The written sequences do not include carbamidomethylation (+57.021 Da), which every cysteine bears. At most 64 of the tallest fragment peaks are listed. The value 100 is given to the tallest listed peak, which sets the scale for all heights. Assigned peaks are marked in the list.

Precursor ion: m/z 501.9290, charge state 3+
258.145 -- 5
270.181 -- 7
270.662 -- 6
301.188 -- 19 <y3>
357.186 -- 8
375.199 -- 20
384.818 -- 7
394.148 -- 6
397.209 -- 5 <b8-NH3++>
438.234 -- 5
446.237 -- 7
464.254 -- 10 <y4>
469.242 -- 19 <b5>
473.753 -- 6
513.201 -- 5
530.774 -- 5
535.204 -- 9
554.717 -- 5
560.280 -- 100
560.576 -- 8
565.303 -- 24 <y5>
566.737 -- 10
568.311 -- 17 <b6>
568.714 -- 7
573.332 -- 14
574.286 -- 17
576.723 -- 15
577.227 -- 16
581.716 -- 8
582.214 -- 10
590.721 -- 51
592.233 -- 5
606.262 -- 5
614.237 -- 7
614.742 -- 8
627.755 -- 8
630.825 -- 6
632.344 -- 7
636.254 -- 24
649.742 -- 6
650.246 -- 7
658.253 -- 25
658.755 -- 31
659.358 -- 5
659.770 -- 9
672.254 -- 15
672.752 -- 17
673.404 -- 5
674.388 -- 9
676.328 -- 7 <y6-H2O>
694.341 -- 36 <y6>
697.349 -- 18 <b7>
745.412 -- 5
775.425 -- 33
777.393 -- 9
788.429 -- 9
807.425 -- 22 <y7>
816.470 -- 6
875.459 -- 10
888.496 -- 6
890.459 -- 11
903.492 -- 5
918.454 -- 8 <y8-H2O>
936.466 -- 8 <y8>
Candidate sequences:
1) GDKPAVELETYGPK | confident
Mods: none
Chemical formula: C67H106N16O23
Monoisotopic mass: 1502.7617 Da
Error: +2.3 ppm
Share of listed intensity explained: 23%
Source protein: Peptidyl-prolyl cis-trans isomerase (MXAN_7110, Q1CWK0)
Organism: Myxococcus xanthus
Precursor neutral mass: 1502.765 Da

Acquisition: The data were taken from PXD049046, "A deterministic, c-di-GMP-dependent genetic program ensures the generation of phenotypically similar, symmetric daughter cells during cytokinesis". The sample was sourced from Myxococcus xanthus. Sample conditions: material: cells; treatment: biotin 100 µM and cephalexin 35 µg/ml; time: 4 h; medium: 1% CTT liquid medium; extract: streptavidin enrichment of biotinylated proteins, on-bead tryptic digest. The enzyme used for digestion was trypsin. Instrument used: Orbitrap Exploris 480. Fragmentation used: HCD.